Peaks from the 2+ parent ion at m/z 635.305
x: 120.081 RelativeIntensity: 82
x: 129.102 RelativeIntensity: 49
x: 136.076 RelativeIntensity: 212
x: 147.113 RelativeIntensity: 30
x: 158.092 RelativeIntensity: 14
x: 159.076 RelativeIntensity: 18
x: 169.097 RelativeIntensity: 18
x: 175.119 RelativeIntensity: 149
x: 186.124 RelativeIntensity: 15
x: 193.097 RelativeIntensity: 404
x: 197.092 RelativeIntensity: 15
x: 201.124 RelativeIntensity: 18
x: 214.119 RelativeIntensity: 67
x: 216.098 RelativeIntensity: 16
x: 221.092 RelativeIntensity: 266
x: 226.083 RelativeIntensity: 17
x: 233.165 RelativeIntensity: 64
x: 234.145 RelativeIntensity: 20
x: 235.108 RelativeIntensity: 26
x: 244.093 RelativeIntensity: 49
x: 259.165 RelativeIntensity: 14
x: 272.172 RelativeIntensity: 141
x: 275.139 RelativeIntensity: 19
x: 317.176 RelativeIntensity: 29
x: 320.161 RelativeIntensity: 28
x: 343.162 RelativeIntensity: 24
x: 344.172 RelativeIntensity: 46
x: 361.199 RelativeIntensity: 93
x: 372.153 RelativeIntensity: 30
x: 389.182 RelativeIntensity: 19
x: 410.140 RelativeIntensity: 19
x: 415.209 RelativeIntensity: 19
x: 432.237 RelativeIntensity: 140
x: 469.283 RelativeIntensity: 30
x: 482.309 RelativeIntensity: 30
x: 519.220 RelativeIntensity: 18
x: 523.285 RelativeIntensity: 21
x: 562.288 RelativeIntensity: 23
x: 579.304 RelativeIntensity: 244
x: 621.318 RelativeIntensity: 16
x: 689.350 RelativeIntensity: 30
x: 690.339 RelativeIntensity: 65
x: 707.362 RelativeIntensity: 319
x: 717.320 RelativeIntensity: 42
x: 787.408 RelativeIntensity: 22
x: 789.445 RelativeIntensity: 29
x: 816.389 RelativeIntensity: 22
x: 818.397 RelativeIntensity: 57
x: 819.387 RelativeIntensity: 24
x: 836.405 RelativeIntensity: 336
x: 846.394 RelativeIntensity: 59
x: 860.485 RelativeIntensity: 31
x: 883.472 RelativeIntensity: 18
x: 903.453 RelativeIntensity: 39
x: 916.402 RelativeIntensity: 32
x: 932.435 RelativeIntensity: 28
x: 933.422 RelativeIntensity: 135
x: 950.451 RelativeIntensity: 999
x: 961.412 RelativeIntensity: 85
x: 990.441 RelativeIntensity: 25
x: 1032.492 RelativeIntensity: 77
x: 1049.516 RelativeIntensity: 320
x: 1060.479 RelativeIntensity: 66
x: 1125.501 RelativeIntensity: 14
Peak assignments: 120.081 -> imm. F | 136.076 -> imm. Y | 158.092 -> y1-17 | 175.119 -> y1 | 186.124 -> VN-28 internal | 193.097 -> a2 | 214.119 -> VN internal | 216.098 -> NE-28 internal | 221.092 -> b2 | 226.083 -> NE-18 internal | 244.093 -> NE internal | 320.161 -> b3 | 343.162 -> VNE internal | 344.172 -> y2-17 | 361.199 -> y2 | 372.153 -> NEQ internal | 415.209 -> y3-17 | 432.237 -> y3 | 519.220 -> NEQF internal | 579.304 -> y4 | 690.339 -> y5-17 | 707.362 -> y5 | 818.397 -> y6-18 | 819.387 -> y6-17 | 836.405 -> y6 | 932.435 -> y7-18 | 933.422 -> y7-17 | 950.451 -> y7 | 1032.492 -> y8-17 | 1049.516 -> y8
Likeliest peptide: GYVNEQFAWR 0.99
Chemical formula: C59H80N16O16; Bond coverage: 8 of 9; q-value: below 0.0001; From protein: Plectin/eS10 N-terminal domain-containing protein (g.11422, A0A1B6G2X0); Residues: 33-42; Measured neutral mass: 1268.595 Da

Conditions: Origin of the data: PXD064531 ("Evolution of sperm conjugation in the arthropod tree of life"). Recorded for this sample: organism: Cuerna striata; material: spermatostyles (pooled from several males); extract: SDS-PAGE gel slice, in-gel tryptic digest; fraction: gel slice 4. Enzyme: trypsin. Tandem mass spectra were obtained on Orbitrap Fusion Lumos.